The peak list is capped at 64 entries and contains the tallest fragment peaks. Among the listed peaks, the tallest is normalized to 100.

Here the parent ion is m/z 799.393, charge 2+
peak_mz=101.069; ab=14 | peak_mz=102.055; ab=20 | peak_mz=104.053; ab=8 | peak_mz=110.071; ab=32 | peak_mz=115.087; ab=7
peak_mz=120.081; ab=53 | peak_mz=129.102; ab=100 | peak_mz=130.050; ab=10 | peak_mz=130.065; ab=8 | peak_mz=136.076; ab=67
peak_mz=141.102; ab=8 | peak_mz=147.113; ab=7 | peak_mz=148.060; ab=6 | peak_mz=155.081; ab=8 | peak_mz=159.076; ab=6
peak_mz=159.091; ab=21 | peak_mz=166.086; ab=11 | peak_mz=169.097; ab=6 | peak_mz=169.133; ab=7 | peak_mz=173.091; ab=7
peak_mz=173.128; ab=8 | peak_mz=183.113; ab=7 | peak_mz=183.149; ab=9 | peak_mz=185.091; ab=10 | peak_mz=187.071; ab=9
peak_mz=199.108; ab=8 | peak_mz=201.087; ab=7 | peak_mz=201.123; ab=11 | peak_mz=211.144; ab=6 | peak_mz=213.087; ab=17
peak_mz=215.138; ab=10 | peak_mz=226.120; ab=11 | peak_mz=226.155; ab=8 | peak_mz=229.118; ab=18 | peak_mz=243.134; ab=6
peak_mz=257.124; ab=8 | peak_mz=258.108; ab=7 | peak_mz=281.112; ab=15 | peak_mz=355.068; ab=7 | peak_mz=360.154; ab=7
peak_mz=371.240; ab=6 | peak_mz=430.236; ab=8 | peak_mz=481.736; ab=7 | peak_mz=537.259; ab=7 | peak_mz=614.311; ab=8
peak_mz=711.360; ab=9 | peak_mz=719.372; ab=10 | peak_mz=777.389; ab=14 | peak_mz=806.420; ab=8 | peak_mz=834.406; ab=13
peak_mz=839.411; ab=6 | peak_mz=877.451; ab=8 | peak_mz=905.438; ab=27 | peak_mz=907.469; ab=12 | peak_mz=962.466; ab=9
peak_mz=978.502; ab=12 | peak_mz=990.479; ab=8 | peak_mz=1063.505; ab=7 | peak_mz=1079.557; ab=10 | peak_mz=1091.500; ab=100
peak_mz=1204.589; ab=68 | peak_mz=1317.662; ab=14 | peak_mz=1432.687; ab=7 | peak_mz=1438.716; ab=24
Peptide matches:
* TTRAPSYGAGELLDF [0.99]
Modified residues: none; Theoretical neutral mass: 1596.7784 Da; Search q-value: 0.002; Precursor neutral mass: 1596.771 Da; Residues the ladder does not order: T1-A4, P5-S6
Annotation:
- Imm-E, 102.055
- Imm-F, 120.081
- Imm-Y, 136.076
- int(AP-CO), 141.102
- int(GE-CO), 159.076
- y1, 166.086
- int(AP), 169.097
- b2-H2O, 185.091
- int(GE), 187.071
- int(LD-CO), 201.123
- int(EL-CO), 215.138
- int(LD), 229.118
- int(EL), 243.134
- int(AGE), 258.108
- y2, 281.112
- b4, 430.236
- b10^2, 481.736
- b11-H2O^2, 537.259
- b6, 614.311
- b7, 777.389
- b8, 834.406
- a9, 877.451
- b9, 905.438
- b10, 962.466
- a11, 1063.505
- b11, 1091.500
- b12, 1204.589
- b13, 1317.662
- b14, 1432.687

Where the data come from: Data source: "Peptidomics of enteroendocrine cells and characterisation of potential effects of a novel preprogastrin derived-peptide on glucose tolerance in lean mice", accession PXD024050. Source species: Mus musculus. No protease was used to prepare these peptides. The instrument used was Q Exactive.